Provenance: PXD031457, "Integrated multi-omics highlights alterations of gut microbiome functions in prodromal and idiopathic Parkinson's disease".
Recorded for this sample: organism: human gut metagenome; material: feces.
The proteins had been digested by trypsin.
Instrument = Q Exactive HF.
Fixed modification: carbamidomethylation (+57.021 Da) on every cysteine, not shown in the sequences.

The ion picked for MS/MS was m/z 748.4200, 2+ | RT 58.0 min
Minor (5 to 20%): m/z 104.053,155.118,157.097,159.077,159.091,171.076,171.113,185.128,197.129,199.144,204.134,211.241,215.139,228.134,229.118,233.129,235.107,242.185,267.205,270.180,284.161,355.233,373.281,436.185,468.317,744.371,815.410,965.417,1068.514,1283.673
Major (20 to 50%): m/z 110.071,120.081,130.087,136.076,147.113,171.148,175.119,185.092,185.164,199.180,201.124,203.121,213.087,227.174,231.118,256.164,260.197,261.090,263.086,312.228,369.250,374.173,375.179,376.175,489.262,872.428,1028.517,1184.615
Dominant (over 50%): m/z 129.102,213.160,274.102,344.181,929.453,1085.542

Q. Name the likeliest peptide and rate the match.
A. {"IVVVGVGGAGNNAVNR": 0.99}

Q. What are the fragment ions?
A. 175.12 (y1); 744.37 (y7); 815.41 (y8); 872.43 (y9); 929.45 (y10); 1028.52 (y11); 1085.54 (y12); 1184.62 (y13); 1283.67 (y14); 213.16 (b2); 312.23 (b3); 468.32 (b5); 1068.51 (y12-NH3); 185.16 (a2); 256.16 (int. VVG); 355.23 (int. VVVG)

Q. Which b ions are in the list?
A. b2, b3 and b5.

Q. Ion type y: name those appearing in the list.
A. y1, y7, y8, y9, y10, y11, y12, y13 and y14.